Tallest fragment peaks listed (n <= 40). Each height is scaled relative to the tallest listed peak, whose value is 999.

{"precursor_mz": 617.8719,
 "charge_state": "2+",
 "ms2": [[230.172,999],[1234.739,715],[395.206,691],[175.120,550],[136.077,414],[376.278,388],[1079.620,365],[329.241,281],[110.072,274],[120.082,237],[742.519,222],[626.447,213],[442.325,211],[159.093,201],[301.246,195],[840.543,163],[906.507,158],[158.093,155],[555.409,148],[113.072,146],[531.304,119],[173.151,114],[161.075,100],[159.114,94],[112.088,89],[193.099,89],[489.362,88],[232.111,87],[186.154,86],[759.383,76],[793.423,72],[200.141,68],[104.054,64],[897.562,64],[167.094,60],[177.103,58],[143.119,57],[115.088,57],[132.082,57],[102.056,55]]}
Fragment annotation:
- 175.120: y(1) +R
- 395.206: y(3) +GY
- 793.423: y(7)
- 906.507: y(8) +L
- 329.241: b(1) +(+229.16)-V
- 442.325: b(2) +L
- 555.409: b(3) +I
- 626.447: b(4) +A
- 840.543: b(6) +VD
- 897.562: b(7) +G
- 158.093: y(1)-NH3
- 301.246: a(1)
- 1234.739: precursor
- 112.088: immonium R-NH3
- 136.077: immonium Y
- 230.172: whole tag
Likeliest peptide: (+229.16)-VLIAVDGYR
Match probability: 99%
Elemental formula: C54[13C]4H96N13[15N]O15; Matched intensity: 62%; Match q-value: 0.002; Protein match: Acetoacetate--CoA ligase (H16_A2860, Q0K7T4); Observed mass: 1233.729 Da; Residues the ladder does not order: V5-D6

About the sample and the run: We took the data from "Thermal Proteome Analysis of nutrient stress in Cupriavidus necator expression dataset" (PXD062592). The sample was obtained from Cupriavidus necator H16. Protease for the digest: trypsin. Instrument | Q Exactive. Where isotope peaks gave a fragment's charge, it was converted to its singly charged m/z.